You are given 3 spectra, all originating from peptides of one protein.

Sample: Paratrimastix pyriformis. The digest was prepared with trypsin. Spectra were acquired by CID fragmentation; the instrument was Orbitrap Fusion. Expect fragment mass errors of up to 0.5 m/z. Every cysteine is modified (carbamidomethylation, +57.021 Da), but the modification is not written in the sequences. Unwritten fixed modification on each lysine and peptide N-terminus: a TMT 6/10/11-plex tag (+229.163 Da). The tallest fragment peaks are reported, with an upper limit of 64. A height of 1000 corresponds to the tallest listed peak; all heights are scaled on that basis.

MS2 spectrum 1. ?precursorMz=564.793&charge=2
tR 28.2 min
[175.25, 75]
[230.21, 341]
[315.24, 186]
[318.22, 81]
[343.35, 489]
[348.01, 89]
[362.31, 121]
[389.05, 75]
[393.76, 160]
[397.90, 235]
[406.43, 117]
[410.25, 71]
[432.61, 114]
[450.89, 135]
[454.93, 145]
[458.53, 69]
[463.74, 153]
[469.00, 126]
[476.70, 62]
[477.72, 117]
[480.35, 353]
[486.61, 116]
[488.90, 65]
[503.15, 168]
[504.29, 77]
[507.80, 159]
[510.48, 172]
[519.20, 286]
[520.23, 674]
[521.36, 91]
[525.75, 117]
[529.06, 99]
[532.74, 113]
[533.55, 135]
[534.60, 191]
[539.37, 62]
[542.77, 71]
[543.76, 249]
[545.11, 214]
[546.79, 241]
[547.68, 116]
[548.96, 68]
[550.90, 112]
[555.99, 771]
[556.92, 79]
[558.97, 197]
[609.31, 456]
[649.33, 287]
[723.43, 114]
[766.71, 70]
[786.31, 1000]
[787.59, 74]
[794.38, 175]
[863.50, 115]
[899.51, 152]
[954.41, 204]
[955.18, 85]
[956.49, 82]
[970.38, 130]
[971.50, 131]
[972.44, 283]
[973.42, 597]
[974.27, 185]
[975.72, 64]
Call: LHENACR
Posterior probability: 0.99
Lower-ranked matches: none in contention
Ions assigned: 175.25: y1; 315.24: a1; 343.35: b1; 393.76: y6(2+); 397.90: b5(2+); 480.35: b2; 503.15: y4-17; 520.23: y4; 521.36: y4 M+1; 555.99: precursor-18(2+); 609.31: b3; 649.33: y5; 723.43: b4; 786.31: y6; 794.38: b5; 954.41: b6

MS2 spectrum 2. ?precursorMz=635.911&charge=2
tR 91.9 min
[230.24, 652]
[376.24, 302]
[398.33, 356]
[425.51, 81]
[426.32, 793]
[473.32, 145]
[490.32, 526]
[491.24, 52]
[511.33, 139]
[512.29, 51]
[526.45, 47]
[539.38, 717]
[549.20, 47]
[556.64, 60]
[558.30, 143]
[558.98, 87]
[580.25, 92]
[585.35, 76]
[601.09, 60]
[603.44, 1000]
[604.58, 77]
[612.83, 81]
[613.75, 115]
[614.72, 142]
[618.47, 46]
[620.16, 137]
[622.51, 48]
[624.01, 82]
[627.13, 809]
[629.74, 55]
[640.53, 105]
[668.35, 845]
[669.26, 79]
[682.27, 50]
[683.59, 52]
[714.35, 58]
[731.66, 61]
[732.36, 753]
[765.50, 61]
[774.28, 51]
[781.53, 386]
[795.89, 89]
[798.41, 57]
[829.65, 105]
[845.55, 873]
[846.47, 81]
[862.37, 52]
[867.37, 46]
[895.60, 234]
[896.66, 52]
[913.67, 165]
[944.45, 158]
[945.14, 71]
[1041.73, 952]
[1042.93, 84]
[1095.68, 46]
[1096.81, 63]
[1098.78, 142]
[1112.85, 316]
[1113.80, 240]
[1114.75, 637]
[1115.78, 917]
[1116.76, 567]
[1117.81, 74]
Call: PVIEINK
Posterior probability: 0.99
Lower-ranked matches: none in contention
Ions assigned: 376.24: y1; 398.33: a2; 426.32: b2; 490.32: y2; 491.24: y2 M+1; 511.33: a3; 539.38: b3; 585.35: y3-18; 603.44: y3; 604.58: y3 M+1; 627.13: precursor-18(2+); 668.35: b4; 669.26: b4 M+1; 714.35: y4-18; 732.36: y4; 781.53: b5; 845.55: y5; 846.47: y5 M+1; 895.60: b6; 896.66: b6 M+1; 944.45: y6

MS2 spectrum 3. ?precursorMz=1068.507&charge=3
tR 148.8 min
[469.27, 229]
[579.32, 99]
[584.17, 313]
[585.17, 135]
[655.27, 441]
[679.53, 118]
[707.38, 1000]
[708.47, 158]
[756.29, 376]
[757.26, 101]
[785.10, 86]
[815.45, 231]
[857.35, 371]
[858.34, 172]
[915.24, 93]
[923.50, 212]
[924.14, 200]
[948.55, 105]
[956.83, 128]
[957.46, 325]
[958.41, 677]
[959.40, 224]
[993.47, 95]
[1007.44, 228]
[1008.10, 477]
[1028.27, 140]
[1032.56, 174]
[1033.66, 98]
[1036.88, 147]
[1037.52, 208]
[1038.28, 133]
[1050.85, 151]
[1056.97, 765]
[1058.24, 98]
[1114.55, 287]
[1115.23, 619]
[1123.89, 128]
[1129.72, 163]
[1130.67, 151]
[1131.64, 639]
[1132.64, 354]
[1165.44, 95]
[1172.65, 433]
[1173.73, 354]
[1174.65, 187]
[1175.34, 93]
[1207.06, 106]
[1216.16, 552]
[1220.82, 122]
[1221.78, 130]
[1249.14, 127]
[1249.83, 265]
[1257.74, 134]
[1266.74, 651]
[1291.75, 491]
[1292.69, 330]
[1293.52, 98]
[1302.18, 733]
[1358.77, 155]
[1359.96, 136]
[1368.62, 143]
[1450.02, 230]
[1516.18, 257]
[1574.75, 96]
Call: YEGQPPMVCPQLDTWTLTTTADYMR
Posterior probability: 0.99
Lower-ranked matches: none in contention
Ions assigned: 469.27: y3; 579.32: b3; 584.17: y4; 585.17: y4 M+1; 655.27: y5; 707.38: b4; 708.47: b4 M+1; 756.29: y6; 757.26: y6 M+1; 815.45: b12(2+); 857.35: y7; 858.34: y7 M+1; 923.50: b14(2+); 957.46: y16(2+); 958.41: y8; 959.40: y8 M+1; 1007.44: b15-18(2+); 1032.56: b7; 1033.66: b7 M+1; 1036.88: y17(2+); 1058.24: b16-18(2+); 1114.55: b8-17 or b17-18(2+); 1123.89: b17(2+); 1131.64: b8; 1132.64: b8 M+1; 1172.65: y10; 1173.73: y10 M+1; 1249.14: y21(2+); 1291.75: b9; 1292.69: b9 M+1; 1358.77: y11; 1359.96: y11 M+1; 1368.62: b22(2+); 1450.02: b23(2+); 1574.75: y13

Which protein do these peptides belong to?
phenylalanine--tRNA ligase (PAPYR_881, A0ABQ8UT16).

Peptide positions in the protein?
PVIEINK (2-8), LHENACR (127-133), YEGQPPMVCPQLDTWTLTTTADYMR (292-316).

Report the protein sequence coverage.
6% (39 of 610 residues).